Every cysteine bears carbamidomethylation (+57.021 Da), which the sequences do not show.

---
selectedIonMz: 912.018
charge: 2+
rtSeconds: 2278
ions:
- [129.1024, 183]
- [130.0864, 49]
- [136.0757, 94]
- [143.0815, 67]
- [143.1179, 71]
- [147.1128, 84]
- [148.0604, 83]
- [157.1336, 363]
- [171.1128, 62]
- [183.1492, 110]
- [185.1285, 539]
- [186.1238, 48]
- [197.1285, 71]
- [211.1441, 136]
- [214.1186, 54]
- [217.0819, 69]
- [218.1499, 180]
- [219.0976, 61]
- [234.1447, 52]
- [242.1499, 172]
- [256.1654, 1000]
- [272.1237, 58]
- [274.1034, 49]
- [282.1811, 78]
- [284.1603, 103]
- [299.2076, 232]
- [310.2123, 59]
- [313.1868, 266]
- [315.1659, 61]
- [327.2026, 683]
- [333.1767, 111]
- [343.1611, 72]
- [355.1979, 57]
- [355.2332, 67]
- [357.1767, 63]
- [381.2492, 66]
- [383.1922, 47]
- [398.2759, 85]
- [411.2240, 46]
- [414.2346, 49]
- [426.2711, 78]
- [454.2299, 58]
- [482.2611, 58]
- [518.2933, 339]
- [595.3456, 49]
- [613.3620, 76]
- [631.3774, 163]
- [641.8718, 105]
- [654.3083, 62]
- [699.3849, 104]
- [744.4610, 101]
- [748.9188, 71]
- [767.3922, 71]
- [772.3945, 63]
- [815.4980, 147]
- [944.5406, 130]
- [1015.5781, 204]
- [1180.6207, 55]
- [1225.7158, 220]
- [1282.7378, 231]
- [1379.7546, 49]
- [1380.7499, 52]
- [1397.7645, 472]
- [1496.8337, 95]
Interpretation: AIAAVN[+0.9840]GPIAEALIGKDAK
Certainty: secure
Not ruled out: none
Theoretical neutral mass: 1822.0200 Da
Cleavages seen: 15 of 18
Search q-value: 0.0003
Source protein: Enolase (eno, B6EKL8)
Residues: 67-85
Marked peaks:
| m/z | ion |
|---|---|
| 147.1128 | y1 +K |
| 218.1499 | y2 +A |
| 333.1767 | y3 +D |
| 518.2933 | y5 +GK |
| 631.3774 | y6 +I |
| 744.4610 | y7 +L |
| 815.4980 | y8 +A |
| 944.5406 | y9 +E |
| 1015.5781 | y10 +A |
| 1225.7158 | y12 +PI |
| 613.3620 | y12++ |
| 1282.7378 | y13 +G |
| 641.8718 | y13++ |
| 1397.7645 | y14 +N[+0.9840] |
| 699.3849 | y14++ |
| 1496.8337 | y15 +V |
| 748.9188 | y15++ |
| 185.1285 | b2 +AI |
| 256.1654 | b3 +A |
| 327.2026 | b4 +A |
| 426.2711 | b5 +V |
| 129.1024 | y1-H2O |
| 130.0864 | y1-NH3 |
| 315.1659 | y3-H2O |
| 1379.7546 | y14-H2O |
| 157.1336 | a2 |
| 299.2076 | a4 |
| 398.2759 | a5 |
| 143.0815 | int(AA) |
| 143.1179 | int(AV-CO) |
| 171.1128 | int(AV) |
| 183.1492 | int(PI-CO) |
| 186.1238 | int(GK) |
| 211.1441 | int(PI) |
| 242.1499 | int(AAV) |
| 272.1237 | int(VN[+0.9840]G) |
| 282.1811 | int(PIA) |
| 343.1611 | int(AVN[+0.9840]G) |
| 355.2332 | int(IAAV) |
| 357.1767 | int(AAVN[+0.9840]) |
| 383.1922 | int(N[+0.9840]GPI) |
| 411.2240 | int(PIAE) |
| 414.2346 | int(IGKD) |
| 482.2611 | int(PIAEA) |
| 595.3456 | int(PIAEAL) |
| 1380.7499 | y14-H2O 13C |

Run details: The sample comes from Aliivibrio salmonicida LFI1238. The sample: strain: LFI1238; medium: minimal medium with 1% beta-chitin as sole carbon source; time: mid-exponential phase. The peptides come from proteins digested with trypsin. Fragment spectra were generated by HCD and measured on Q Exactive.